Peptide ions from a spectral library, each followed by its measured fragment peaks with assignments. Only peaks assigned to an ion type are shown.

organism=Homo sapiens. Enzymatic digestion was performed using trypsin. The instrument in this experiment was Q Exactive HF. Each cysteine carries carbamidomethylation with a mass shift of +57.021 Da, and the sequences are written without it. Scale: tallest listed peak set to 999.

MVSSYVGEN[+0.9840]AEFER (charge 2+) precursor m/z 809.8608
104.053	174	imm M
136.076	541	imm Y
175.119	316	y(1)
203.121	999	a(2)
231.115	364	b(2)
318.151	87	b(3)
320.125	346	internal SSY-H2O
338.135	110	internal SSY
451.228	107	y(3)
580.281	105	y(4)
651.312	680	y(5)
766.335	336	y(6)
952.406	997	y(8)
1051.470	423	y(9)
1388.597	320	y(12)
Certainty: 99%